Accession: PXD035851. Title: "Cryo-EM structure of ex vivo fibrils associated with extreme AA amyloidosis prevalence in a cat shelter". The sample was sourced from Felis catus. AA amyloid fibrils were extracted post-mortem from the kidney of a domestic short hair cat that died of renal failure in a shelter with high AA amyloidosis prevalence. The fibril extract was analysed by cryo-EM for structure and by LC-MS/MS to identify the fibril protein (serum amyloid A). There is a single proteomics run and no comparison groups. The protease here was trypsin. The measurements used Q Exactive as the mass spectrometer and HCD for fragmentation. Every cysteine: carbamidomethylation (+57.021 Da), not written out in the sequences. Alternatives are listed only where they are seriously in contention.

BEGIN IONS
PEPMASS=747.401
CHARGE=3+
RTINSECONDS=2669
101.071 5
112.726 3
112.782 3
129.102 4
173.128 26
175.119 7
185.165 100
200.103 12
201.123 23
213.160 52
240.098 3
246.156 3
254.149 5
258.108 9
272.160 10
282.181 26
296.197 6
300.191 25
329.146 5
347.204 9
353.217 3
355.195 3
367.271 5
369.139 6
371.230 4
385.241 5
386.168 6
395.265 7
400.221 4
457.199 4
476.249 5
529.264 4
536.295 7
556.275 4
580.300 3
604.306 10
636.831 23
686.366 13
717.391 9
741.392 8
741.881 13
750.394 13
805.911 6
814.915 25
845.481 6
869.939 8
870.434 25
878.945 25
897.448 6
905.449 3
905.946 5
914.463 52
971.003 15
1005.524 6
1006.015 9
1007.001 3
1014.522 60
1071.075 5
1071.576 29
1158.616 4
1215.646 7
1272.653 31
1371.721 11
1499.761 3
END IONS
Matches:
- VLSLAQEQVGGSPEKLQETAR	very strong, 99%
Modifications: none; Bond coverage: 17 of 20; Taxon: Felis catus; Precursor neutral mass: 2239.181 Da; Residues whose order the peaks leave open: V1-L2, P13-E14
Peak assignments: 175.119 -> y(1)+, 246.156 -> y(2)+, 347.204 -> y(3)+, 476.249 -> y(4)+, 604.306 -> y(5)+, 717.391 -> y(6)+, 845.481 -> y(7)+, 1071.576 -> y(9)+, 536.295 -> y(9)++, 1158.616 -> y(10)+, 1272.653 -> y(12)+, 636.831 -> y(12)++, 1371.721 -> y(13)+, 686.366 -> y(13)++, 750.394 -> y(14)++, 814.915 -> y(15)++, 878.945 -> y(16)++, 914.463 -> y(17)++, 971.003 -> y(18)++, 1014.522 -> y(19)++, 213.160 -> b(2)+, 300.191 -> b(3)+, 741.881 -> y(14)-NH3++, 805.911 -> y(15)-H2O++, 869.939 -> y(16)-H2O++, 870.434 -> y(16)-NH3++, 905.449 -> y(17)-H2O++, 905.946 -> y(17)-NH3++, 1005.524 -> y(19)-H2O++, 1006.015 -> y(19)-NH3++, 282.181 -> b(3)-H2O+, 395.265 -> b(4)-H2O+, 185.165 -> a(2)+, 741.392 -> parent-H2O+++, 173.128 -> internal LS-CO, 200.103 -> internal AQ, 201.123 -> internal LS, 240.098 -> internal QE-H2O, 254.149 -> internal SLA-H2O, 258.108 -> internal QE, 272.160 -> internal SLA, 329.146 -> internal AQE, 353.217 -> internal EKL-H2O, 355.195 -> internal PEK, 371.230 -> internal EKL, 386.168 -> internal QEQ, 400.221 -> internal SLAQ, 101.071 -> immonium Q